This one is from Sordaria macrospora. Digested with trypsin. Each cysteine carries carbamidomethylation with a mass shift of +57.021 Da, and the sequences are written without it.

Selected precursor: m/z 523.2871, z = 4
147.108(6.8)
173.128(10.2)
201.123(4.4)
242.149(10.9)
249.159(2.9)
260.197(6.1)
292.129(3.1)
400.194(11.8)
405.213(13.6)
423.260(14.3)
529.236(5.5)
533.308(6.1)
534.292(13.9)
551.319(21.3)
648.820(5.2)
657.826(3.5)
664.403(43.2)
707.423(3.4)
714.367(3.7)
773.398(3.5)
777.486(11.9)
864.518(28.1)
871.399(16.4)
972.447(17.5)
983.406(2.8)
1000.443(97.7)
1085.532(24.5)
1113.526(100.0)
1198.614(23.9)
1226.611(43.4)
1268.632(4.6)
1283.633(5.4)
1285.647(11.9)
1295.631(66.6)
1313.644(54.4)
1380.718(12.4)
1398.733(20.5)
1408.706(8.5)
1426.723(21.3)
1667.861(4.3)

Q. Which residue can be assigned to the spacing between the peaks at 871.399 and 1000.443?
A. The gap amounts to 129.044; the matching residue is glutamate (E) at residue mass 129.043.

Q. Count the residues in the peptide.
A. The peptide is 18 residues long.

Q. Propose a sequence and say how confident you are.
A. RGADEARDELLSLLQYLK (0.99)

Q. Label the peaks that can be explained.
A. y2 at 260.197, y3 at 423.260, y4 at 551.319, y5 at 664.403, y6 at 777.486, y7 at 864.518, b4 at 400.194, b5 at 529.236, b8 at 871.399, b9 at 1000.443, b10 at 1113.526, b11 at 1226.611, b12 at 1313.644, b13 at 1426.723, b15 at 1667.861, y4-H2O at 533.308, y4-NH3 at 534.292, b6-NH3++ at 292.129, b12-H2O at 1295.631, b13-H2O at 1408.706, a9 at 972.447, a10 at 1085.532, a11 at 1198.614, a12 at 1285.647, a13 at 1398.733, internal LS-CO at 173.128, internal LS at 201.123, internal LQ at 242.149, internal LQY at 405.213